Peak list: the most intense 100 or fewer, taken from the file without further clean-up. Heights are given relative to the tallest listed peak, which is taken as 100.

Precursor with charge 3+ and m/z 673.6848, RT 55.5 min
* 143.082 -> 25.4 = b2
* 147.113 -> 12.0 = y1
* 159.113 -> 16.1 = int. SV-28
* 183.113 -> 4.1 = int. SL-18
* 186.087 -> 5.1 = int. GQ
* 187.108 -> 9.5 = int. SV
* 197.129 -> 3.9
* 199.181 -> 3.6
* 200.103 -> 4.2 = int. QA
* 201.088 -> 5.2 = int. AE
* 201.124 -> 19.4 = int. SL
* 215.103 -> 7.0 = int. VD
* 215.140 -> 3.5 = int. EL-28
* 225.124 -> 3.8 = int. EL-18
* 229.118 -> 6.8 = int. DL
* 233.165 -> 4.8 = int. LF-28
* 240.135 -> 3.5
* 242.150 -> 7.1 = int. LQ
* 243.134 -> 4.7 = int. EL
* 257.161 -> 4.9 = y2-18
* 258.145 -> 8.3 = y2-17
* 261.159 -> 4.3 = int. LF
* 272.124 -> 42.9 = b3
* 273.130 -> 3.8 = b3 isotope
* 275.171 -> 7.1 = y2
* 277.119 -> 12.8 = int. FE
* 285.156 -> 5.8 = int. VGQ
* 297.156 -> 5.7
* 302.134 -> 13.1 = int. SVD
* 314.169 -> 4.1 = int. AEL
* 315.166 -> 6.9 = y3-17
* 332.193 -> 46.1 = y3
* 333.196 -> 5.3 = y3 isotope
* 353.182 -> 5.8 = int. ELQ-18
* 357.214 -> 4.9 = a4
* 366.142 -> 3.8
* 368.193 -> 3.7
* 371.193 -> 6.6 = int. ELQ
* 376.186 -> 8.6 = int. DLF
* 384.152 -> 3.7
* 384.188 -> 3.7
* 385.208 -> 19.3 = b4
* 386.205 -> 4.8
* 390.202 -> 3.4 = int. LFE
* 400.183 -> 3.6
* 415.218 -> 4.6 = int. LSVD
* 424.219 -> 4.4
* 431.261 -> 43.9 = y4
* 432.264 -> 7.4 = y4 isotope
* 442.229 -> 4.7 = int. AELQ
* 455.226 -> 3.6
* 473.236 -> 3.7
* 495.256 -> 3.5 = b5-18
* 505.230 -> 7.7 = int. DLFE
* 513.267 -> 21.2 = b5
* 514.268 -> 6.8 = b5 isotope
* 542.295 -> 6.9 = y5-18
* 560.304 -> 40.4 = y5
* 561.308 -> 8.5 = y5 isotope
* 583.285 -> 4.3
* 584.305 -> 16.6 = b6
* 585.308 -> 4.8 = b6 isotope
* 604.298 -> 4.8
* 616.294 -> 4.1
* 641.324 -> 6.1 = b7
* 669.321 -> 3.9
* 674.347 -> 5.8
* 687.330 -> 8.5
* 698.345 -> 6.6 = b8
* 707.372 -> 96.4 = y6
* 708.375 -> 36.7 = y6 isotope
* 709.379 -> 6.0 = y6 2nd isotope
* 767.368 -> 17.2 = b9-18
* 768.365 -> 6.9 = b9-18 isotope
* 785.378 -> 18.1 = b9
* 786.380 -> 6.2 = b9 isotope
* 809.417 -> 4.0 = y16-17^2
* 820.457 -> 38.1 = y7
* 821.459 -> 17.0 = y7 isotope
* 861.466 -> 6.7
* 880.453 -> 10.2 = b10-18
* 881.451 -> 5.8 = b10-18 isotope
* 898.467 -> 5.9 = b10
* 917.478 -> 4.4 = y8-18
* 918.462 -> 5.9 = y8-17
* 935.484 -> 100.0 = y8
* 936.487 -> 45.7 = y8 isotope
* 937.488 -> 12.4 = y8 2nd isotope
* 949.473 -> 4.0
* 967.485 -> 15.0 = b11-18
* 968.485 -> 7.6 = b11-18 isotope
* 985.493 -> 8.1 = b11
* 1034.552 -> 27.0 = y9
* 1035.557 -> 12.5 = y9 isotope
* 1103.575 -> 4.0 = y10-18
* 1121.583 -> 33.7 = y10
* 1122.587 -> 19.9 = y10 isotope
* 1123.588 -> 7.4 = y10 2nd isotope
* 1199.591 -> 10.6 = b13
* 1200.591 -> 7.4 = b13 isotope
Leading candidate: AAELQAGGSLSVDLFEVGQK, probability 99%
Mods: none | Chemical formula: C88H143N23O31 | Calculated mass: 2018.0320 Da | Mass error: +0.3 ppm | Matched intensity: 92% | Cleavages seen: 18 of 19 | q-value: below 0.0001 | Protein match: Large ribosomal subunit protein uL3 (rplC, Q0K619) | Position in protein: 90-109 | Species: Cupriavidus necator | Measured neutral mass: 2018.033 Da

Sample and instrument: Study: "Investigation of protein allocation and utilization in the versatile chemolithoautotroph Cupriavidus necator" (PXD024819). The origin of the sample is Cupriavidus necator H16. Conditions of this sample: strain: H16 (DSM 428); genome: GCA_000009285.2; material: whole cells; setting: chemostat steady state; medium: minimal medium, ammonium limitation (fructose carbon source); dilution rate: 0.25 per hour. Protein digestion was performed with trypsin. Instrument and fragmentation method: Q Exactive HF, HCD.